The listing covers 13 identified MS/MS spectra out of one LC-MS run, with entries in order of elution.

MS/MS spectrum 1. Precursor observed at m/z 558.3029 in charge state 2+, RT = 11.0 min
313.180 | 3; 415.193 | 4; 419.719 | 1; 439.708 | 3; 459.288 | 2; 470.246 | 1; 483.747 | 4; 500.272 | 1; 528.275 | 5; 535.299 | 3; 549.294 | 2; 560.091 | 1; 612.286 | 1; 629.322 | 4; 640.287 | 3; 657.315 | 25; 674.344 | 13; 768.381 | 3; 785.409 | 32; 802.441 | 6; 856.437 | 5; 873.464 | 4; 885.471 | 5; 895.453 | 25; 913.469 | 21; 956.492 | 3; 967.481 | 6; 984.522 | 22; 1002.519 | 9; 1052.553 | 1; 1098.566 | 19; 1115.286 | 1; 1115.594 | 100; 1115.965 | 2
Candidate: REEIEKQAL, probability 99%
Precursor mass error: -6.3 ppm
Explained intensity: 78%
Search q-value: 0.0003
Precursor neutral mass: 1114.591 Da
Fragment ions: 313.180 is y3-H2O | 415.193 is b3 | 459.288 is y4 | 483.747 is b8-H2O++ | 500.272 is EIEK internal | 528.275 is b4 | 549.294 is precursor-H2O++ | 629.322 is a5 | 640.287 is b5-NH3 | 657.315 is b5 | 768.381 is b6-NH3 | 785.409 is b6 | 885.471 is a7 | 895.453 is b7-H2O | 913.469 is b7 | 967.481 is b8-NH3 | 984.522 is b8 | 1115.594 is precursor

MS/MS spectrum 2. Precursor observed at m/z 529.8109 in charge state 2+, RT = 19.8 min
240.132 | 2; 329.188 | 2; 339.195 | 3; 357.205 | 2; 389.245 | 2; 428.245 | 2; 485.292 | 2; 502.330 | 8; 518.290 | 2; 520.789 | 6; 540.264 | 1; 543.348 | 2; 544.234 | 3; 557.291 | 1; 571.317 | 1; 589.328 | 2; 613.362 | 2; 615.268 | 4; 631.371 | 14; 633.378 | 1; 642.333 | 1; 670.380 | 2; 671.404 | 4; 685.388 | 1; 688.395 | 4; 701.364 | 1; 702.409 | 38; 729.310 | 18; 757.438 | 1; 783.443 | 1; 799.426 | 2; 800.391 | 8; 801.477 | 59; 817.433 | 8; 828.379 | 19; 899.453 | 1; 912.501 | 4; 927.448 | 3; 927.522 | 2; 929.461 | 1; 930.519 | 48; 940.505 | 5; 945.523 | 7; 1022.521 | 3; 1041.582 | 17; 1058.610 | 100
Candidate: KEVAELTRL, probability 99%
Precursor mass error: -5.6 ppm
Explained intensity: 69%
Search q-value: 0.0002
Precursor neutral mass: 1057.607 Da
Fragment ions: 240.132 is b2-H2O | 339.195 is b3-H2O | 357.205 is b3 | 389.245 is y3 | 428.245 is b4 | 502.330 is y4 | 540.264 is b5-NH3 | 557.291 is b5 | 613.362 is y5-H2O | 631.371 is y5 | 670.380 is b6 | 685.388 is y6-NH3 | 702.409 is y6 | 801.477 is y7 | 912.501 is y8-H2O | 927.522 is b8 | 930.519 is y8 | 1058.610 is precursor
Probable second peptide in the scan: REEEANVVL (2+), giving 544.234 is b4 | 615.268 is b5 | 729.310 is b6 | 828.379 is b7 | 927.448 is b8

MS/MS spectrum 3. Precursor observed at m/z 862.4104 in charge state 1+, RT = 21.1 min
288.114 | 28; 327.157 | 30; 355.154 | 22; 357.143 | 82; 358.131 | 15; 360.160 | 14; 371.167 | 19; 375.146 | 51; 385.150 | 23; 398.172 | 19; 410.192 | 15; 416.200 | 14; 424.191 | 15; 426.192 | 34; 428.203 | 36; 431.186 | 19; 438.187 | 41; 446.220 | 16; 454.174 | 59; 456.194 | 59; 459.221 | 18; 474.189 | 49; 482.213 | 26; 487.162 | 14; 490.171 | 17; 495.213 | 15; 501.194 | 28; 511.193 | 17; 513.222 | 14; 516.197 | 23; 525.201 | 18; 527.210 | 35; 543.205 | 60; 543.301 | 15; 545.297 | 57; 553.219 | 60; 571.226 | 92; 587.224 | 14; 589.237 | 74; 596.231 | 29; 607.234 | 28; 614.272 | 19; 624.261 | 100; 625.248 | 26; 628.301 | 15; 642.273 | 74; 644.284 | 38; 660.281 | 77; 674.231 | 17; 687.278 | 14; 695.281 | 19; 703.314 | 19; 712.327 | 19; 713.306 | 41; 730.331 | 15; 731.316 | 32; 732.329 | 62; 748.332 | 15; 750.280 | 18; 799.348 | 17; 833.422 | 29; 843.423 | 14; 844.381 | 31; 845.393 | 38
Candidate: SEASVDAAL, probability 99%
Precursor mass error: -5.6 ppm
Explained intensity: 34%
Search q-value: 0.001
Precursor neutral mass: 861.403 Da
Fragment ions: 288.114 is b3 | 357.143 is b4-H2O | 375.146 is b4 | 456.194 is b5-H2O | 571.226 is b6-H2O | 589.237 is b6 | 642.273 is b7-H2O | 660.281 is b7 | 703.314 is a8 | 713.306 is b8-H2O | 731.316 is b8 | 844.381 is precursor-H2O | 845.393 is precursor-NH3

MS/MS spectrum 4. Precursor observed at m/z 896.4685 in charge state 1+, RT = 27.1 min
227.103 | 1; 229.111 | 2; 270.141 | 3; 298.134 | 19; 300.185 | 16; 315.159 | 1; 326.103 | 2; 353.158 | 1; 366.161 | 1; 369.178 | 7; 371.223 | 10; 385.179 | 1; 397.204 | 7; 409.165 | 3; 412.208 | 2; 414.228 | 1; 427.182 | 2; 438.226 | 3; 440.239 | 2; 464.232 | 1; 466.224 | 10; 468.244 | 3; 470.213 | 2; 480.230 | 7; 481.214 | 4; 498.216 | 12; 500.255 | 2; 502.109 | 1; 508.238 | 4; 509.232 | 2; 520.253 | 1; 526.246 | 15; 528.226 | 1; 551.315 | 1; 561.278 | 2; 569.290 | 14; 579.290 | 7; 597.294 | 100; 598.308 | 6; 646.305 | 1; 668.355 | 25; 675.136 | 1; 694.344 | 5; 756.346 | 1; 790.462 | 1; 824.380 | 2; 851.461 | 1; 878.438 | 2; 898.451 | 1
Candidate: VEAPEAPAL, probability 95%
Precursor mass error: -4.3 ppm
Explained intensity: 78%
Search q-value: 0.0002
Precursor neutral mass: 895.461 Da
Fragment ions: 227.103 is PE internal | 229.111 is b2 | 298.134 is EAP internal | 300.185 is y3 | 369.178 is APEA internal | 371.223 is y4 | 397.204 is b4 | 427.182 is EAPE internal | 466.224 is PEAPA internal | 500.255 is y5 | 508.238 is b5-H2O | 526.246 is b5 | 569.290 is a6 | 579.290 is b6-H2O | 597.294 is b6 | 668.355 is y7 | 694.344 is b7 | 878.438 is precursor-H2O

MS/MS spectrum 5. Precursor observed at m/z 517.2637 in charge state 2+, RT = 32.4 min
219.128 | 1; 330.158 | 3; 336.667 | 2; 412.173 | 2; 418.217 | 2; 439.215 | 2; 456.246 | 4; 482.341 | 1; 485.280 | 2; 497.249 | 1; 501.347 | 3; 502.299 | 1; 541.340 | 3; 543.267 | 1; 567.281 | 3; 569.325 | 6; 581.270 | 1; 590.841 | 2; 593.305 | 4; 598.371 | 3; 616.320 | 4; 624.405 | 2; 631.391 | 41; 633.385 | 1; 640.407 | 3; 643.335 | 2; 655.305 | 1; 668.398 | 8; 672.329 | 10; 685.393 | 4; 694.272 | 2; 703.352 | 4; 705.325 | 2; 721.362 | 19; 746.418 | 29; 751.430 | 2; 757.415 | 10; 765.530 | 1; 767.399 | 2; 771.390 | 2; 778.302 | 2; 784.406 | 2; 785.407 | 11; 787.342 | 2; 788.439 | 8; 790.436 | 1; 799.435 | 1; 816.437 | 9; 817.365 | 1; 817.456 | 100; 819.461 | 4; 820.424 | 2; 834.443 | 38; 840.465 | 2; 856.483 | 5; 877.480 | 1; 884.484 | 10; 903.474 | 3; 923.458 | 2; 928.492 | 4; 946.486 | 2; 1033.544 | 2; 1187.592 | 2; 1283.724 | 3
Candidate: SEADLRIVM, probability 99%
Precursor mass error: -14.0 ppm
Explained intensity: 56%
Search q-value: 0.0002
Precursor neutral mass: 1032.513 Da
Fragment ions: 336.667 is b6++ | 482.341 is LRIV internal | 631.391 is y5 | 655.305 is b6-NH3 | 672.329 is b6 | 746.418 is y6 | 757.415 is a7 | 767.399 is b7-H2O | 785.407 is b7 | 799.435 is y7-H2O | 817.456 is y7 | 856.483 is a8 | 884.484 is b8 | 928.492 is y8-H2O | 946.486 is y8

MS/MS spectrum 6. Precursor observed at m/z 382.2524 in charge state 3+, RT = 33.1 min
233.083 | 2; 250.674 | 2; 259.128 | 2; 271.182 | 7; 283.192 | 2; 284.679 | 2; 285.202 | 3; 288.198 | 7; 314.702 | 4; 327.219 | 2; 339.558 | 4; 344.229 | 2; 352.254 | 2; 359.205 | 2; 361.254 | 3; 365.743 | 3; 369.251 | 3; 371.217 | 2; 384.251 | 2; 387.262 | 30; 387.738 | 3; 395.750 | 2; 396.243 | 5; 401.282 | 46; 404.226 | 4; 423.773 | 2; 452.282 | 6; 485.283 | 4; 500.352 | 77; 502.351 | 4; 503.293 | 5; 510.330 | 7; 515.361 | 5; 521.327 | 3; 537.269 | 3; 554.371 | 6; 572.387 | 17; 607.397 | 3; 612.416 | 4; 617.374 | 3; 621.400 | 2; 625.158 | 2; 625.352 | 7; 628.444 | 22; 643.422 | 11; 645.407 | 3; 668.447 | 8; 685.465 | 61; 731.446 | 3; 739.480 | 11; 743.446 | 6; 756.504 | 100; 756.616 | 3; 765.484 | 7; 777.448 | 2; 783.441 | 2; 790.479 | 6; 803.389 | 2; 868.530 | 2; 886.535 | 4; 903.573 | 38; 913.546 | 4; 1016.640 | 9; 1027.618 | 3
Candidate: KIFAGKVLRL, probability 99%
Precursor mass error: -12.1 ppm
Explained intensity: 69%
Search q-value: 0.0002
Precursor neutral mass: 1143.735 Da
Fragment ions: 250.674 is y4++ | 271.182 is y2-NH3 | 288.198 is y2 | 314.702 is b6-NH3++ | 339.558 is y9+++ | 361.254 is a3 | 369.251 is VLR internal | 384.251 is y3-NH3 | 401.282 is y3 | 404.226 is FAGK internal | 452.282 is y8++ | 500.352 is y4 | 628.444 is y5 | 645.407 is b6 | 668.447 is y6-NH3 | 685.465 is y6 | 739.480 is y7-NH3 | 756.504 is y7 | 886.535 is y8-NH3 | 903.573 is y8 | 1016.640 is y9

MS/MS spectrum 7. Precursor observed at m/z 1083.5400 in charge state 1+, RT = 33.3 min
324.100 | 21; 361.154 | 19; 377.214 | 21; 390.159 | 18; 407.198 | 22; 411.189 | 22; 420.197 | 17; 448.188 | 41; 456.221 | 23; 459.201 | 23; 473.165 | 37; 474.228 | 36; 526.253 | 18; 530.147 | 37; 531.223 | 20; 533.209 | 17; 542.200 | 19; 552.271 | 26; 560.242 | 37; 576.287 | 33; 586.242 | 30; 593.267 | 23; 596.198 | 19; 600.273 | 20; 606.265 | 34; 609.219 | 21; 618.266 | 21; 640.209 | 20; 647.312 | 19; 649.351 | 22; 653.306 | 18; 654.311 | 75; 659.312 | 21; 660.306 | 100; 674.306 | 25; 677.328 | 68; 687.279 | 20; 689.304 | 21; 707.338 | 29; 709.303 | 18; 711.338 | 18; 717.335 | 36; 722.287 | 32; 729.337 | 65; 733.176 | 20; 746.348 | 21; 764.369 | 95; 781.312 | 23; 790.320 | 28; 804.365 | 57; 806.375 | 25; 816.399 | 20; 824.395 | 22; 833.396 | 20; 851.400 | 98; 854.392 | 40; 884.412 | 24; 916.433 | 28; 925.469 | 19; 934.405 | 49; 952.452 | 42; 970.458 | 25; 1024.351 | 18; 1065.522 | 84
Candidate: KTFNWSSTL, probability 99%
Precursor mass error: -6.4 ppm
Explained intensity: 41%
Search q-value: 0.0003
Precursor neutral mass: 1082.533 Da
Fragment ions: 377.214 is b3 | 407.198 is y4 | 448.188 is FNW internal | 474.228 is b4-NH3 | 593.267 is y5 | 659.312 is b5-H2O | 660.306 is b5-NH3 | 677.328 is b5 | 689.304 is y6-H2O | 707.338 is y6 | 746.348 is b6-H2O | 764.369 is b6 | 833.396 is b7-H2O | 851.400 is b7 | 854.392 is y7 | 934.405 is b8-H2O | 952.452 is b8 | 1065.522 is precursor-H2O

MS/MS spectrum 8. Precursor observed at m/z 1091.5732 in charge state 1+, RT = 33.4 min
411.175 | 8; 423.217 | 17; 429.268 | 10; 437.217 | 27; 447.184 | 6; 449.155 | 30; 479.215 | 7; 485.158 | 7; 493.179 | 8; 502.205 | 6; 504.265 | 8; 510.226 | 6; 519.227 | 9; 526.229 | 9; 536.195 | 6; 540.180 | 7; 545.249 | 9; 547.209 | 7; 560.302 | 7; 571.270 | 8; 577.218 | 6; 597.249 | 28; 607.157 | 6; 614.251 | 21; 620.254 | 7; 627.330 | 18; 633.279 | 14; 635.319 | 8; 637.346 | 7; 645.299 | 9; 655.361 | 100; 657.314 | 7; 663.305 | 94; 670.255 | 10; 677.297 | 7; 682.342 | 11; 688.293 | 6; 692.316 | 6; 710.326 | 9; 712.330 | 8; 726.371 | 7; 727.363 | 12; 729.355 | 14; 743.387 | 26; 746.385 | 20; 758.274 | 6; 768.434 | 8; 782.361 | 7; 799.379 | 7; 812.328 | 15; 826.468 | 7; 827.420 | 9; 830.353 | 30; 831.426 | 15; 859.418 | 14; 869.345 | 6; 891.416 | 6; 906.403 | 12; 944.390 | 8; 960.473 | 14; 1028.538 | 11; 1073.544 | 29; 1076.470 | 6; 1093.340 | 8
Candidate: HEGLPEPVTL, probability 99%
Precursor mass error: +0.0 ppm
Explained intensity: 33%
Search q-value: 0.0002
Precursor neutral mass: 1090.566 Da
Fragment ions: 423.217 is PEPV internal | 429.268 is y4 | 635.319 is a6 | 637.346 is y6-H2O | 645.299 is b6-H2O | 655.361 is y6 | 663.305 is b6 | 831.426 is a8 | 859.418 is b8 | 960.473 is b9

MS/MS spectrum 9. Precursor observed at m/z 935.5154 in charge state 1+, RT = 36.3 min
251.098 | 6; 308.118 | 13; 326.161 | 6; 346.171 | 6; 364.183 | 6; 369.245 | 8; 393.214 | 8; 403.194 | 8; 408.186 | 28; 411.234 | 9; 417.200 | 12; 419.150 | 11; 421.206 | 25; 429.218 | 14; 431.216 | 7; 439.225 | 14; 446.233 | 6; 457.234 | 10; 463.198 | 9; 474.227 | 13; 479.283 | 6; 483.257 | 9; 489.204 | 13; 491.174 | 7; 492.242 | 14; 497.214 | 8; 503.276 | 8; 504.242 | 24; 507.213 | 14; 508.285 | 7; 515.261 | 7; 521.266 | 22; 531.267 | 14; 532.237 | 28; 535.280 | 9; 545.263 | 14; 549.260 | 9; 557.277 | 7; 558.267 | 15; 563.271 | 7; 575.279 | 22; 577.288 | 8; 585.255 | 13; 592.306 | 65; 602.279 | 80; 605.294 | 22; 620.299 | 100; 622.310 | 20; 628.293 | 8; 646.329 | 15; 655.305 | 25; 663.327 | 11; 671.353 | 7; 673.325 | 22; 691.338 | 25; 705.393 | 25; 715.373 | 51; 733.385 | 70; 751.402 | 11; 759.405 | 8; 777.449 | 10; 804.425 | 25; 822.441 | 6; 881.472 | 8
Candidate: IAQGSYIAL, probability 99%
Precursor mass error: -4.6 ppm
Explained intensity: 46%
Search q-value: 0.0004
Precursor neutral mass: 934.508 Da
Fragment ions: 308.118 is GSY internal | 346.171 is SYI-H2O internal | 364.183 is SYI internal | 421.206 is GSYI internal | 439.225 is b5-H2O | 457.234 is b5 | 479.283 is y4 | 592.306 is a6 | 602.279 is b6-H2O | 620.299 is b6 | 705.393 is a7 | 715.373 is b7-H2O | 733.385 is b7 | 751.402 is y7 | 804.425 is b8 | 822.441 is y8

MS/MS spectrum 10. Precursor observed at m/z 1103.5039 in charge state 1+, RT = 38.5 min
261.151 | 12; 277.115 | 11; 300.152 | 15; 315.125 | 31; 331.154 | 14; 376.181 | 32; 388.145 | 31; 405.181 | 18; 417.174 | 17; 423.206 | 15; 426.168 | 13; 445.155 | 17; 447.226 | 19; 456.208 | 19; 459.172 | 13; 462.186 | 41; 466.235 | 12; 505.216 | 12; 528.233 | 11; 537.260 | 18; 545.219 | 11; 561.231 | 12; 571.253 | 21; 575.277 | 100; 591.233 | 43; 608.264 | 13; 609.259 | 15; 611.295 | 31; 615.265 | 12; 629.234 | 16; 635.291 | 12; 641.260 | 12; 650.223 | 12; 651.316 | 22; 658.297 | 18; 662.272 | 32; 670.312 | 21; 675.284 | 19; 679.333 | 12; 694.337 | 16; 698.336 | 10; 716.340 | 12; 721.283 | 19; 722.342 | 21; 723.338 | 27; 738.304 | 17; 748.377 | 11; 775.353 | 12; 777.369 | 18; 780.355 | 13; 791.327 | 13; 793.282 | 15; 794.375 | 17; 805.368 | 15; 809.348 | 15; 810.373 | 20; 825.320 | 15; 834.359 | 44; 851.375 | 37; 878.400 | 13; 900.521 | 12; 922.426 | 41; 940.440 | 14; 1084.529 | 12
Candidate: FIDAQFEAY, probability 99%
Precursor mass error: -0.5 ppm
Explained intensity: 32%
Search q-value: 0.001
Precursor neutral mass: 1102.497 Da
Fragment ions: 261.151 is b2 | 300.152 is IDA internal | 315.125 is DAQ internal | 376.181 is b3 | 447.226 is b4 | 462.186 is DAQF internal | 575.277 is b5 | 722.342 is b6 | 825.320 is y7-H2O | 834.359 is b7-NH3 | 851.375 is b7 | 922.426 is b8

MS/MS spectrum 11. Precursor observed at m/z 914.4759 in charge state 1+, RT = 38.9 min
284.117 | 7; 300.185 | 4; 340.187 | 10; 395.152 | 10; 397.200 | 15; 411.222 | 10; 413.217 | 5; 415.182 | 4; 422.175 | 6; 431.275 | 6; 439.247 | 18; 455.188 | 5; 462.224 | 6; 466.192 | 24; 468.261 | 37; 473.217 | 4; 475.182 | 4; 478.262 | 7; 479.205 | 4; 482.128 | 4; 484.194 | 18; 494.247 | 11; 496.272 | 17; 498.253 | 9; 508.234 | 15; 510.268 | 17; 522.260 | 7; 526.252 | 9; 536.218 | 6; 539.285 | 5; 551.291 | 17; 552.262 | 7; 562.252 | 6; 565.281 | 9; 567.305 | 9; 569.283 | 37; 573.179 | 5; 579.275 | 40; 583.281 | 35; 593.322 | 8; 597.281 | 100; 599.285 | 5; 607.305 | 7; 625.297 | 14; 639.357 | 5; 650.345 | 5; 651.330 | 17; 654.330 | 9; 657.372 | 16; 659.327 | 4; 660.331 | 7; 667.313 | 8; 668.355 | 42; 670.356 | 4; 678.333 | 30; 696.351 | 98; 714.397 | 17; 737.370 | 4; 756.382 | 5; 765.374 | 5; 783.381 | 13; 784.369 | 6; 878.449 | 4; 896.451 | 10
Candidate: AEGPELVSL, probability 98%
Precursor mass error: -7.7 ppm
Explained intensity: 57%
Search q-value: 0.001
Precursor neutral mass: 913.469 Da
Fragment ions: 284.117 is EGP internal | 300.185 is y3-H2O | 340.187 is PEL internal | 397.200 is GPEL internal | 431.275 is y4 | 439.247 is PELV internal | 466.192 is b5-H2O | 484.194 is b5 | 569.283 is a6 | 579.275 is b6-H2O | 597.281 is b6 | 639.357 is y6-H2O | 657.372 is y6 | 668.355 is a7 | 678.333 is b7-H2O | 696.351 is b7 | 714.397 is y7 | 765.374 is b8-H2O | 783.381 is b8 | 896.451 is precursor-H2O

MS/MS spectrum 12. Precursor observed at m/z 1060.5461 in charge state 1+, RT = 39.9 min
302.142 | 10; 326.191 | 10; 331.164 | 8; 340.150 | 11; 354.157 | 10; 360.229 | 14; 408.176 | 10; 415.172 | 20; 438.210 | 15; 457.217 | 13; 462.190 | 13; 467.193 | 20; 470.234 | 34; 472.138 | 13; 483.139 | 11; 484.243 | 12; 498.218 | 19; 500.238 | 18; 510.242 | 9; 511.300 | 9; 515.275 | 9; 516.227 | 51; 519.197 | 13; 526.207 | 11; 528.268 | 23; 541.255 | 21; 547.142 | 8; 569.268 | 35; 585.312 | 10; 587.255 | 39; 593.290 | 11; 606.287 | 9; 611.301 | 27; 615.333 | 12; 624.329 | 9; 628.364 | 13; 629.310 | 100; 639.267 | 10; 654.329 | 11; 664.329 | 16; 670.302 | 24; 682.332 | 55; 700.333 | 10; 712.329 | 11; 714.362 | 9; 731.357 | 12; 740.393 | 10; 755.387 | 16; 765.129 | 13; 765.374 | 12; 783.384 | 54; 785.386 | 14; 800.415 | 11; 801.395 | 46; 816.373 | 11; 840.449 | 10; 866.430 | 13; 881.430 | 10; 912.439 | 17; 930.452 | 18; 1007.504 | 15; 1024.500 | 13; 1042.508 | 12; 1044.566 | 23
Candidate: GELDLTATQL, probability 99%
Precursor mass error: -5.6 ppm
Explained intensity: 34%
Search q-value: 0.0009
Precursor neutral mass: 1059.539 Da
Fragment ions: 415.172 is b4 | 510.242 is b5-H2O | 515.275 is y5-H2O | 528.268 is b5 | 611.301 is b6-H2O | 628.364 is y6-H2O | 629.310 is b6 | 682.332 is b7-H2O | 700.333 is b7 | 783.384 is b8-H2O | 801.395 is b8 | 912.439 is b9-NH3 | 1042.508 is precursor-H2O

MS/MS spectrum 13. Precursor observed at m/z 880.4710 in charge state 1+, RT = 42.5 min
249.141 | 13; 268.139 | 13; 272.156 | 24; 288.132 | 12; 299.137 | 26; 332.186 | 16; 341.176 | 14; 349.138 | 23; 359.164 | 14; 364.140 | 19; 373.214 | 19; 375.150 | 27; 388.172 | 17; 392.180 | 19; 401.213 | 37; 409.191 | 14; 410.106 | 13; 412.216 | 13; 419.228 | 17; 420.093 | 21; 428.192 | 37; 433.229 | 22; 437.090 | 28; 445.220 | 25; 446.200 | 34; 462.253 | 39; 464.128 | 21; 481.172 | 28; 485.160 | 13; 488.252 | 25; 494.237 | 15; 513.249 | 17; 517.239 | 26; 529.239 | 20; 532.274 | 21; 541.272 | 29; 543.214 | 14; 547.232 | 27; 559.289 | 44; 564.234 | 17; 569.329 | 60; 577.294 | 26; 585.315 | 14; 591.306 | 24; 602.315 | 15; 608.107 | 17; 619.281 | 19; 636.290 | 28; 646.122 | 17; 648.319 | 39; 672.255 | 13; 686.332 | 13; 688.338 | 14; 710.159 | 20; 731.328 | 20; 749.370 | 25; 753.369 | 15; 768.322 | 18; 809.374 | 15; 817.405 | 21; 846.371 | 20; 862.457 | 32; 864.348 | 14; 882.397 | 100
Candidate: YAALATGTL, probability 95%
Precursor mass error: -7.3 ppm
Explained intensity: 17%
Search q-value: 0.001
Precursor neutral mass: 879.464 Da
Fragment ions: 272.156 is y3-H2O | 373.214 is y4-H2O | 401.213 is b4-H2O | 419.228 is b4 | 462.253 is y5 | 591.306 is b6 | 648.319 is b7 | 749.370 is b8 | 862.457 is precursor-H2O

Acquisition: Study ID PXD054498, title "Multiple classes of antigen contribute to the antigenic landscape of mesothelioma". Derived from Homo sapiens. Sample conditions: material: pleural effusion cells; clinical group: epithelioid malignant pleural mesothelioma; extract: HLA class I peptides (W6/32 immunoprecipitation). Digestion enzyme: none used. The experiment used Bruker Daltonics timsTOF series as its mass spectrometer.